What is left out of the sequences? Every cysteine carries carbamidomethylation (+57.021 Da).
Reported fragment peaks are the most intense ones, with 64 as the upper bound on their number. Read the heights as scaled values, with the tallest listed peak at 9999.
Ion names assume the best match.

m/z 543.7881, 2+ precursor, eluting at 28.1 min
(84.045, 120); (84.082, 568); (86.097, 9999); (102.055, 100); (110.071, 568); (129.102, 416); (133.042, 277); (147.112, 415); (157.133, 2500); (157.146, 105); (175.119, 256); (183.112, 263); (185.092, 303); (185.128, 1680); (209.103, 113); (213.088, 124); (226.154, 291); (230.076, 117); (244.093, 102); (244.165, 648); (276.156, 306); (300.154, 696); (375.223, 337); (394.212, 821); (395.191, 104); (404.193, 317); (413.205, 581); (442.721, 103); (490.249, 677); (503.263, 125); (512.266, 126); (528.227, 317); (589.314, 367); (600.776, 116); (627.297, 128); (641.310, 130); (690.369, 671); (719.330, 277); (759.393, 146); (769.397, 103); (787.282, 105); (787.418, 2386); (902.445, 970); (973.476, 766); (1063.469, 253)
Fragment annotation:
ion	m/z
E-18 immonium	84.045
K-17 immonium	84.082
L/I immonium	86.097
E immonium	102.055
y1-18	129.102
y1	147.112
a2	157.133
int(DP-28)	185.092
b2	185.128
int(DP)	213.088
y2	276.156
b3	300.154
y3	375.223
y7(2+)	394.212
int(DPTV)	413.205
y8-18(2+)	442.721
y4	490.249
y5	589.314
int(PTVDVE)	641.310
y6	690.369
y7	787.418
y8	902.445
y9	973.476
ID: IADPTVDVEK (confidence 0.99)
Molecular formula: C47H79N11O18 | Precursor mass error: +1.1 ppm | Matched intensity: 84% | Species: Toxoplasma gondii | Stretches of unproven order: none

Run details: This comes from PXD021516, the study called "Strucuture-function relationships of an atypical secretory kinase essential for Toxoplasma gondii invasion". Organism: Toxoplasma gondii GT1. Proteins were proteolysed with trypsin. The mass spectrometer used for acquisition was Q Exactive Plus.